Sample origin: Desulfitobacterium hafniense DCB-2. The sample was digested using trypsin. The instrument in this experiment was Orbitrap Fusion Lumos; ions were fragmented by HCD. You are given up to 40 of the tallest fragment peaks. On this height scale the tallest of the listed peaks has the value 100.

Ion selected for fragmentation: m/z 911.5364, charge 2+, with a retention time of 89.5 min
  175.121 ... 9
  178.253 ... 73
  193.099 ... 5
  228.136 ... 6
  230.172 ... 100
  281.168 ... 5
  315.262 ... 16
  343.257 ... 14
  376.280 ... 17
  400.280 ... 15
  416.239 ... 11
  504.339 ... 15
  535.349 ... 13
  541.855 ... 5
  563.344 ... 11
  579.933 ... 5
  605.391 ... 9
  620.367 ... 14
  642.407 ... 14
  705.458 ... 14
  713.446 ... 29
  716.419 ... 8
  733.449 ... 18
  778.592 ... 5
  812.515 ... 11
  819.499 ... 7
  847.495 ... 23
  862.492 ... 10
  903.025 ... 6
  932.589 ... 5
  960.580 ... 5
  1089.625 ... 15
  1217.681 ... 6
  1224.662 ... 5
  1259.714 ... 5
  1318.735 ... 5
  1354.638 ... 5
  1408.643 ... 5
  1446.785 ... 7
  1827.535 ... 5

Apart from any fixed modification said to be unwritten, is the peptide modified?
Yes. Mods: a TMT 6/10/11-plex tag on the N-terminus and a TMT 6/10/11-plex tag on K12.

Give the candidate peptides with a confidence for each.
(tmt)-IGYGLNLEQTQK(tmt)
Conf.: confident

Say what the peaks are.
internal LN	228.136
whole tag	230.172
a1	315.262
b1	343.257
y1	376.280
b2	400.280
y2	504.339
a3	535.349
b3	563.344
y3	605.391
b4	620.367
a5	705.458
y4-NH3	716.419
b5	733.449
a6	819.499
b6	847.495
y5	862.492
p-NH3^2	903.025
a7	932.589
b7	960.580
b8	1089.625
b9	1217.681
b10	1318.735
b11	1446.785

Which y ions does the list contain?
y1, y2, y3 and y5.

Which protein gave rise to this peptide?
RNA polymerase, sigma 54 subunit, RpoN (Dhaf_4719, B8FXW3), residues 3 to 14.

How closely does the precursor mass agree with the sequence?
Calculated m/z: 911.5274; error: +9.9 ppm.

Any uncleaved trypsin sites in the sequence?
No missed cleavages.